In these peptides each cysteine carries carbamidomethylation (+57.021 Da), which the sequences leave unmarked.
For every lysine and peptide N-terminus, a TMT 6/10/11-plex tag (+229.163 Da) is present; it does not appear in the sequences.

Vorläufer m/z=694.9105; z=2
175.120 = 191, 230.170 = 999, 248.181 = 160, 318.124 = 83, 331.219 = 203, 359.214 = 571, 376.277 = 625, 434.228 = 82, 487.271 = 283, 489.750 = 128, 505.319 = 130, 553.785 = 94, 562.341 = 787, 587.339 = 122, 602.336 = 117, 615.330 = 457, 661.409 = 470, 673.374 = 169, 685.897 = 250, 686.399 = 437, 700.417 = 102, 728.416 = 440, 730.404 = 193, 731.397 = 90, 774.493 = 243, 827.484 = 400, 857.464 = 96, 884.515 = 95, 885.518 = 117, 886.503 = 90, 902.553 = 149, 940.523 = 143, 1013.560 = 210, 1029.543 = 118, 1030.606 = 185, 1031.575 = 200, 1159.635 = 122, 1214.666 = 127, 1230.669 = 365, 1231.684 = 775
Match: EQQLVGEK (99%)
Mods: only the fixed ones; Formula: C55[13C]8H107N13[15N]2O19; Precursor error: -0.9 ppm; Cleavages seen: 7 of 7; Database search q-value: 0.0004; Measured neutral mass: 1387.806 Da
Fragment assignments: tag ion at 230.17, y3 at 562.34, y1 at 376.28, b1 at 359.21, y4 at 661.41, b3 at 615.33, b4 at 728.42, prec-NH3^2 at 686.40, b5 at 827.48, b2 at 487.27, y5 at 774.49, a1 at 331.22, y7 at 1030.61, y6 at 902.55, y2 at 505.32, a3 at 587.34, y6-NH3 at 885.52, a4 at 700.42

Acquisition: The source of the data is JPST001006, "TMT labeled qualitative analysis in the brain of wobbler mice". The sample was sourced from Mus musculus. Sample conditions: material: brain; tmt mix: wobbler and wild type; fraction: 5. enzyme=trypsin. Spectrometer: Q Exactive.